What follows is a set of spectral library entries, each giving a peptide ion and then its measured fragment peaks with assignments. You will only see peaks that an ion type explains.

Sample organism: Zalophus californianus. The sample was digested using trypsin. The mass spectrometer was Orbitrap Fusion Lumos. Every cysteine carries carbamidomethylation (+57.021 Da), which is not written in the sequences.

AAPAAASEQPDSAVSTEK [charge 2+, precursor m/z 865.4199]
933.45 [1000] y9 | 240.13 [731] b3 | 311.17 [445] b4 | 1277.58 [387] y12 | 169.10 [357] int AP | 464.23 [309] y4 | 1348.62 [240] y13 | 382.21 [212] b5 | 141.10 [185] int AP-CO | 283.18 [147] a4 |
453.25 [142] b6 | 1419.68 [135] y14 | 1044.49 [121] y10-NH3 | 1190.53 [103] y11 | 563.31 [100] y5 | 1043.49 [98] y10-H2O | 785.86 [94] y16-NH3^2 | 276.16 [83] y2
Chance of being right: 0.95

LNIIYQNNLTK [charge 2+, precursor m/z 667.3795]
228.14 [1000] b2 | 880.46 [678] y7 | 993.54 [416] y8 | 341.22 [278] b3 | 136.08 [210] imm(Y) | 129.10 [173] y1-H2O | 589.34 [153] y5 | 200.14 [153] a2 | 211.11 [145] b2-NH3 | 717.39 [137] y6 |
147.11 [124] y1 | 700.37 [83] y6-NH3 | 130.09 [70] y1-NH3 | 863.43 [69] y7-NH3
Chance of being right: 0.99

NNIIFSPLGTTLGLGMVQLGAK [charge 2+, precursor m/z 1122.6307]
342.18 [1000] b3 | 229.09 [988] b2 | 1555.88 [550] y16 | 973.54 [430] y10 | 803.44 [274] y8 | 1642.90 [225] y17 | 1789.97 [189] y18 | 212.07 [184] b2-NH3 | 1187.70 [183] y12 | 1345.75 [173] y14 |
455.26 [169] b4 | 516.31 [156] y5 | 268.17 [155] int PLG | 355.19 [137] int SPLG | 275.17 [134] y3 | 201.12 [132] y2-NH3 | 499.30 [106] y5-NH3 | 615.38 [104] y6 | 228.13 [96] int NI
Chance of being right: 0.99

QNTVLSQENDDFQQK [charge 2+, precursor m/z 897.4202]
1238.55 [1000] y10 | 326.15 [896] b3-H2O | 327.13 [769] b3-NH3 | 243.11 [754] b2 | 1351.63 [700] y11 | 344.16 [633] b3 | 426.20 [631] b4-NH3 | 550.30 [585] y4 | 226.08 [506] b2-NH3 | 425.22 [461] b4-H2O |
665.33 [423] y5 | 1023.45 [408] y8 | 894.41 [397] y7 | 258.15 [375] y2-NH3 | 386.21 [358] y3-NH3 | 1134.49 [346] y9-NH3 | 198.09 [331] int NT-H2O | 225.10 [321] b2-H2O | 385.22 [305] y3-H2O | 216.10 [273] int NT |
275.17 [271] y2 | 257.16 [228] y2-H2O | 780.36 [220] y6 | 538.30 [220] b5-H2O | 403.23 [213] y3 | 1221.52 [212] y10-NH3 | 1334.61 [202] y11-NH3 | 147.11 [172] y1 | 1005.43 [168] y8-H2O | 877.37 [164] y7-NH3
Chance of being right: 0.99

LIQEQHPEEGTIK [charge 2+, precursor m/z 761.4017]
773.41 [1000] y7 | 199.18 [524] a2 | 639.81 [255] y11-NH3^2 | 910.47 [254] y8 | 147.11 [226] y1 | 1167.57 [190] y10 | 1278.60 [186] y11-NH3 | 749.40 [180] b6 | 129.10 [156] y1-H2O | 892.46 [151] y8-H2O |
355.23 [146] b3 | 227.18 [144] b2 | 258.11 [135] int QE | 639.31 [133] y11-H2O^2 | 547.31 [131] y5 | 1295.62 [125] y11 | 130.09 [125] y1-NH3 | 1262.60 [115] b11 | 648.32 [113] y11^2 | 1021.50 [111] y9-NH3 |
704.86 [95] y12^2 | 721.40 [94] a6 | 418.27 [93] y4 | 755.40 [91] y7-H2O | 1038.53 [89] y9 | 386.17 [88] int QEQ | 1244.58 [87] b11-H2O | 260.20 [82] y2 | 484.28 [64] b4 | 356.15 [59] int PEE |
676.36 [57] y6
Chance of being right: 0.99